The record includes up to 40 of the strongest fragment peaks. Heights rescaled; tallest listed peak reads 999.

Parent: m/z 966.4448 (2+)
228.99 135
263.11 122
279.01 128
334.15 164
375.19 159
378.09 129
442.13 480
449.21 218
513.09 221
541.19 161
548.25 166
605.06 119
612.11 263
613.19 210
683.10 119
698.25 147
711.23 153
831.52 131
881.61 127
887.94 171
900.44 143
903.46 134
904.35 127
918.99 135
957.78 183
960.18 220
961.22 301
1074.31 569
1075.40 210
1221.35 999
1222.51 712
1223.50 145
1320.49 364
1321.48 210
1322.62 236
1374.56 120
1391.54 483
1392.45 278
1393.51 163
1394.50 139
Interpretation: YDYVAVFNGGEINDAER
Probability: 99%
Lower-ranked matches: none
Modified residues: none
Elemental formula: C85H122N22O30
Monoisotopic mass: 1930.8697 Da
Error: +2.8 ppm
Intensity explained: 64%
Backbone bonds with an ion: 9 of 16
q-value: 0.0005
From protein: Procollagen C-endopeptidase enhancer 2 (PCOLCE2, A0A4X1T707)
Species: Sus scrofa
Measured neutral mass: 1930.875 Da
Order not shown by the fragments: Y1-D2, G10-D14, A15-R17
Fragment annotation: y3 +AER (375.19) | y8 (903.46) | y9 +G (960.18) | y10 +N (1074.31) | y11 +F (1221.35) | y12 +V (1320.49) | y13 +A (1391.54) | b2 +YD (279.01) | b3 +Y (442.13) | b4 +V (541.19) | b5 +A (612.11) | b6 +V (711.23) | y13-17 (1374.56) | a4 (513.09) | a6 (683.10) | y10 M+1 (1075.40) | y11 M+1 (1222.51) | y12 M+1 (1321.48) | y13 M+1 (1392.45)

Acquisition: Source organism: Sus scrofa domesticus. The sample: material: articular cartilage explant; medium: SILAC DMEM with 10% dialyzed FBS, heavy arginine and lysine. Peptides were generated by digestion with trypsin. MS instrument: Orbitrap Fusion Lumos | fragmentation: HCD. Fragment masses are of low resolution, good to about 0.5 m/z.